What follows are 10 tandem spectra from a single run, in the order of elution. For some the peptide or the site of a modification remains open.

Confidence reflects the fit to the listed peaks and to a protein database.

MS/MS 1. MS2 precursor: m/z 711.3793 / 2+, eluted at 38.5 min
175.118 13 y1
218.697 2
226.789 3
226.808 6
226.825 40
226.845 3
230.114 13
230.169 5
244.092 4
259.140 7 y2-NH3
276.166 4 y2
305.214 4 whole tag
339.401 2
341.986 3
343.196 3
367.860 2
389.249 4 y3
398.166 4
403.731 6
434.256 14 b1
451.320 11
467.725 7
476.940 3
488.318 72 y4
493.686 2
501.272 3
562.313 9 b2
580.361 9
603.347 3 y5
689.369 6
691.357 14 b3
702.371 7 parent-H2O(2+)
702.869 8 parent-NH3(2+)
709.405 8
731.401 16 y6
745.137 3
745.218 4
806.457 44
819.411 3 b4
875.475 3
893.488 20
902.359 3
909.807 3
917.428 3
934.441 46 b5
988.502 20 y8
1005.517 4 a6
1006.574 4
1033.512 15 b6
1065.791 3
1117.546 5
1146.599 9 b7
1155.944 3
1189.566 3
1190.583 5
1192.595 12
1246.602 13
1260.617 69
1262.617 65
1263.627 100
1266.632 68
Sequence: [TMTpro]-EQQ[Deamidated]QDVITR
Probability: 98%
Chemical formula: C53[13C]7H101N15[15N]2O22; Matched intensity: 32%; Cleavages seen: 8 of 8; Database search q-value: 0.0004; Order not fixed by the main ion series: none

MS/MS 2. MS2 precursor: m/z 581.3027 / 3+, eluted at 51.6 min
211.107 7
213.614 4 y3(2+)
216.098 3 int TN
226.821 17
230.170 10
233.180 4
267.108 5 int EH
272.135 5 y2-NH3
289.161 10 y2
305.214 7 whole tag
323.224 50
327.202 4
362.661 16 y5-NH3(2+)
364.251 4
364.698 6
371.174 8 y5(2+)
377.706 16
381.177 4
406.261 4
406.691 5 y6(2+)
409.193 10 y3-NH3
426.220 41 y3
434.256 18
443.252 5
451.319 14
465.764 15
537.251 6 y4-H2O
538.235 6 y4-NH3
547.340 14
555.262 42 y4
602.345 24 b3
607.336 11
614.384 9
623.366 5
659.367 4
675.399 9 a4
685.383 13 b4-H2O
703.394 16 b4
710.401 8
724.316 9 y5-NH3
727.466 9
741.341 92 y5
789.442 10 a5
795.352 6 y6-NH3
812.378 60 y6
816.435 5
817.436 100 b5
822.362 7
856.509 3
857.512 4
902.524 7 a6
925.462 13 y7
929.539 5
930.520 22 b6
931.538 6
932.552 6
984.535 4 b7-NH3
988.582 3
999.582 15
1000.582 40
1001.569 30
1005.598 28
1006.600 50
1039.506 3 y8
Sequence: [TMTpro]-Q[Ammonia-loss]VSTNLAWEHNR
Probability: 70%
Runners-up: anything else - 30%

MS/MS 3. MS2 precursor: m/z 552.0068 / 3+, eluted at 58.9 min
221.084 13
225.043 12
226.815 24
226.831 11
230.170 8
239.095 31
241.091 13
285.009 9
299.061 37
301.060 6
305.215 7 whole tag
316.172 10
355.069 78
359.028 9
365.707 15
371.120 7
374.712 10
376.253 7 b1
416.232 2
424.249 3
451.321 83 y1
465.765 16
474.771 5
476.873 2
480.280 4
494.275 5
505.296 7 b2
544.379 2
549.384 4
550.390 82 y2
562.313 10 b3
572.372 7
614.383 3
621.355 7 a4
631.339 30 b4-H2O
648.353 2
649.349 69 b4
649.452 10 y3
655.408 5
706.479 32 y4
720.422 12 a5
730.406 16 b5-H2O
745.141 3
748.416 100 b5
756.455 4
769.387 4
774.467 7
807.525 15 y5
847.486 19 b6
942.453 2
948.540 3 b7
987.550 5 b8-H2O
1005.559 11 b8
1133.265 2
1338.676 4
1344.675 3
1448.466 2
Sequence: [TMTpro]-AEGSVVTGVVK[TMTpro]
Probability: 99%
Chemical formula: C61[13C]14H130N14[15N]4O22; Matched intensity: 58%; Cleavages seen: 10 of 10; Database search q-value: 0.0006; Peptide ends: one end was not made by the enzyme; Order not fixed by the main ion series: none

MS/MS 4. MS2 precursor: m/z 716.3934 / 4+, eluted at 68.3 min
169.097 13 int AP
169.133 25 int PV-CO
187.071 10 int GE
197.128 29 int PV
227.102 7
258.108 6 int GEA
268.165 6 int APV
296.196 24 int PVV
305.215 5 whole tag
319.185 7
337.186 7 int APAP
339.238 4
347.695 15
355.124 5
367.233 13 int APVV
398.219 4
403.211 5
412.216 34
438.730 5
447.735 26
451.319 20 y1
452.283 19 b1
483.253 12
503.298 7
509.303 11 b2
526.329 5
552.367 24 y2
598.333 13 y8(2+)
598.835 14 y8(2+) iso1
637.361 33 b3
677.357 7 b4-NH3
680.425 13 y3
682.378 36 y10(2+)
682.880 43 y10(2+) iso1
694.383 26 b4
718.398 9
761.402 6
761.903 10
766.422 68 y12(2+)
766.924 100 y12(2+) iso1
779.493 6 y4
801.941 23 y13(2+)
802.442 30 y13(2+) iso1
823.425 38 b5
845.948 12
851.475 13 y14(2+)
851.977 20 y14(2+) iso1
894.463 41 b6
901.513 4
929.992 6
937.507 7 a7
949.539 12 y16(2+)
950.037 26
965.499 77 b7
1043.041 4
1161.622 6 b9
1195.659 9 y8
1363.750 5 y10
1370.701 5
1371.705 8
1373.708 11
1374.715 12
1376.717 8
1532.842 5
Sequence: [TMTpro]-FGQGEAAPVVAPAPAPAPEVQTK[TMTpro] and a sodium ion in place of a proton (+21.982 Da), position not fixed by the fragments
Probability: 90%

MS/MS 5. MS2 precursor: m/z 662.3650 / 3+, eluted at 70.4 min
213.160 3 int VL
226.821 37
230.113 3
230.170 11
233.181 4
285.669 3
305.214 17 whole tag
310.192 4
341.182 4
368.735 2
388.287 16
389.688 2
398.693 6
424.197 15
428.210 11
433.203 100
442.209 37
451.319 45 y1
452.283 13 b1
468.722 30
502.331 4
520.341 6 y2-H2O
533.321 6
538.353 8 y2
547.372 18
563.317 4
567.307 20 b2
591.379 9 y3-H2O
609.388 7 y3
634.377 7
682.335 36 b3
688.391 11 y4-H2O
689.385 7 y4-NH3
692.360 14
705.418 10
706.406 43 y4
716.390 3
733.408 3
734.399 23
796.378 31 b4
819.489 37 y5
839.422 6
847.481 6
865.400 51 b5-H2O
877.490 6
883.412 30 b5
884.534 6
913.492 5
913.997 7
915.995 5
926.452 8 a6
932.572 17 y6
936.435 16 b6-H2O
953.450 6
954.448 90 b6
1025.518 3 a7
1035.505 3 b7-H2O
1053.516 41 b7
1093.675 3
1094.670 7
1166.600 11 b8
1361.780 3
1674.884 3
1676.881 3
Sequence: [TMTpro]-FDDNSAVLIN[Ammonia-loss]ASK[TMTpro]
Probability: 75%
Runners-up: anything else - 25%

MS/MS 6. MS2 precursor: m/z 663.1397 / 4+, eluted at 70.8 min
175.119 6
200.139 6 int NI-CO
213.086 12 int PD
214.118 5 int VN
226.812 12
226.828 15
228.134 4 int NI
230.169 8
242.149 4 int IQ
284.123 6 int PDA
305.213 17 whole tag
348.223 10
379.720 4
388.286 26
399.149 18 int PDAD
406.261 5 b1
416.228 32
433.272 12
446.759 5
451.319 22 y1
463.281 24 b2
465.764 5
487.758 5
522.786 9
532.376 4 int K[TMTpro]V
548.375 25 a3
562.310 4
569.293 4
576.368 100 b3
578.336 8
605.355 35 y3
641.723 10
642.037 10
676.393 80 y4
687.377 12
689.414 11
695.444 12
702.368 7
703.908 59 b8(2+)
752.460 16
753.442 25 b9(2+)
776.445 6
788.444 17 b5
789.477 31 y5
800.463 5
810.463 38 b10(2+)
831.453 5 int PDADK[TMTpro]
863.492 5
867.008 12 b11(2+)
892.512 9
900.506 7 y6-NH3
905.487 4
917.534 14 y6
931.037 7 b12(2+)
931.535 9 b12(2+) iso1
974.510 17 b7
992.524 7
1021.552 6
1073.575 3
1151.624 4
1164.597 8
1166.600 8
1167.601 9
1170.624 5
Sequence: [TMTpro]-TGIPDADK[TMTpro]VNIQIAD[Dehydrated]GK[TMTpro]
Probability: 90%
Chemical formula: C99[13C]21H200N24[15N]6O35; Matched intensity: 65%; Cleavages seen: 13 of 16; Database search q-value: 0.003; Order not fixed by the main ion series: P4-D5, A6-D7, D15-G16

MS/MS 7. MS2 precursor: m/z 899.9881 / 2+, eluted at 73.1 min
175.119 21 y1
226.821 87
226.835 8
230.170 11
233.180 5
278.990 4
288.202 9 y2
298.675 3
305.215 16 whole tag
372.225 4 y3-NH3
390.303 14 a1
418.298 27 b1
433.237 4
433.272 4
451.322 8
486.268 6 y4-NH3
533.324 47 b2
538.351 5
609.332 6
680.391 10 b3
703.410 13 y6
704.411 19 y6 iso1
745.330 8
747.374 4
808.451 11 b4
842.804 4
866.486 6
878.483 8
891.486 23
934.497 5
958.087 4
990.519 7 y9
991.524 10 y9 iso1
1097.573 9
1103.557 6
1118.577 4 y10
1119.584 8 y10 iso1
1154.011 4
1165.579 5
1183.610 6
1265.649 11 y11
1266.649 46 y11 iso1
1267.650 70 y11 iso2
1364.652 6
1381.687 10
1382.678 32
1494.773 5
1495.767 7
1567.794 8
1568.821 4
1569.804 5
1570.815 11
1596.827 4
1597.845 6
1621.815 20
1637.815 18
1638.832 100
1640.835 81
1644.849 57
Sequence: [TMTpro]-LDFQGTESLNTLR selected as M+1
Probability: 99%
Chemical formula: C72[13C]7H129N19[15N]2O26; Matched intensity: 37%; Cleavages seen: 7 of 12; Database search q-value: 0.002; Order not fixed by the main ion series: G5-E7, S8-T11

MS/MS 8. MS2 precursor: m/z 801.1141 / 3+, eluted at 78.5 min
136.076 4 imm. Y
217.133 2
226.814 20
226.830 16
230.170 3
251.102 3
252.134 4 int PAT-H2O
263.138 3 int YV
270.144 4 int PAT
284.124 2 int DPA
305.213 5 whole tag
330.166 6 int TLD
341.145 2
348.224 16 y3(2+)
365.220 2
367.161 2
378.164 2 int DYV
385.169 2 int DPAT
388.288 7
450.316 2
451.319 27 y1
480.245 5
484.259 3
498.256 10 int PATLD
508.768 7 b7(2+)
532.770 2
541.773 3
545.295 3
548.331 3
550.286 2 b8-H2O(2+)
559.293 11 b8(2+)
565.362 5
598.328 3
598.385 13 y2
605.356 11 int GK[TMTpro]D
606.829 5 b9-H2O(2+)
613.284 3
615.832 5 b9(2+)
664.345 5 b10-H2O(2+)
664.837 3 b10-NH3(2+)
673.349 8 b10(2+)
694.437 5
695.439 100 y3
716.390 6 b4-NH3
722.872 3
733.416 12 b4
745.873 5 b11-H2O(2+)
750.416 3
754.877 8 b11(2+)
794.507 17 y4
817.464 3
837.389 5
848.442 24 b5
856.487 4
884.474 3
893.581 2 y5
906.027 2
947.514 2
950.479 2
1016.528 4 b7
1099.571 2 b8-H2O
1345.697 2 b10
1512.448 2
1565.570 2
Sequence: DQGK[TMTpro]DPATLDYVVPFK[TMTpro]
Probability: 99%
Chemical formula: C98[13C]14H175N21[15N]4O32; Matched intensity: 73%; Cleavages seen: 11 of 15; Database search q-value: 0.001; Order not fixed by the main ion series: D1-K4, P6-A7

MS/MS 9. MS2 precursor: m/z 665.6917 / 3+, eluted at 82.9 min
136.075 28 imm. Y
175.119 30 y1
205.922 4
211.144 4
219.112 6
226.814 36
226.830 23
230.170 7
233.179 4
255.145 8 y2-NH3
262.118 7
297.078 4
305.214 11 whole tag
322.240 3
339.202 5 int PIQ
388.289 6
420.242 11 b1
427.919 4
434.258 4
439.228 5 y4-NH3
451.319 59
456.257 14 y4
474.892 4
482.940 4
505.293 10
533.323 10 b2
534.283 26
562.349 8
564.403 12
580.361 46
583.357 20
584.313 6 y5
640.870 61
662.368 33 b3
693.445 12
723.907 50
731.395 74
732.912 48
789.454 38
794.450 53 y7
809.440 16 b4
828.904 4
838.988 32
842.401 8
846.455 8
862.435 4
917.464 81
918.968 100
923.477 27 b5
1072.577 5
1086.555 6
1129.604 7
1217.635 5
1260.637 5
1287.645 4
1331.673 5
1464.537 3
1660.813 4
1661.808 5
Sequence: [TMTpro]-DLEFNYLPIQPSPR selected as M+2
Probability: 85%
Runners-up: [TMTpro]-DLEFN[Deamidated]YLPIQPSPR selected as M+1 - 5%
A deamidated peptide is hard to tell from a heavier isotope of the unmodified one.
Chemical formula: C86[13C]7H142N20[15N]2O26; Matched intensity: 23%; Cleavages seen: 9 of 13; Order not fixed by the main ion series: Y6-L7, P8-I9, P11-P13

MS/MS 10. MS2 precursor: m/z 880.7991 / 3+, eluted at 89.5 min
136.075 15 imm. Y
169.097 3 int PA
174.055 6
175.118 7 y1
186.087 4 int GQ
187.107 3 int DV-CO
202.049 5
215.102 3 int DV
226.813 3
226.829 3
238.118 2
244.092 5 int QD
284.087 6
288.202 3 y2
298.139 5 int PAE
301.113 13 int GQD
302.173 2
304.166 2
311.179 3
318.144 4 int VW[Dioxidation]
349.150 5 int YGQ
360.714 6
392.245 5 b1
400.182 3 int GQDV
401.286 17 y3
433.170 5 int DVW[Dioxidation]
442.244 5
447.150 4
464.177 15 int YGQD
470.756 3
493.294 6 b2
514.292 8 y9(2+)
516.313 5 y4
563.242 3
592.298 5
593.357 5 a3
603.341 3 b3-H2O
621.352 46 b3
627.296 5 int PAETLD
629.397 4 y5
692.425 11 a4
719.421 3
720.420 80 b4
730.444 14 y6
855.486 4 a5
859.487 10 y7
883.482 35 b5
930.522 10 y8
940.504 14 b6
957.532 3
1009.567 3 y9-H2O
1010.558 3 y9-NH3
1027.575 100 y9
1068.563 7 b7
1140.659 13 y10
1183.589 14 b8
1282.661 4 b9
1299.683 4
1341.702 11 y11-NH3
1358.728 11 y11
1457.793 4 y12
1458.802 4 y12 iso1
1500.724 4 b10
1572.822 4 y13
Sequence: [TMTpro]-STQVYGQDVW[Dioxidation]LPAETLDLIR
Probability: 90%
Chemical formula: C112[13C]7H187N27[15N]2O38; Matched intensity: 89%; Cleavages seen: 19 of 19; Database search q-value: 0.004; Order not fixed by the main ion series: none

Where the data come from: Digested with trypsin. The mass spectrometer was Orbitrap Fusion Lumos.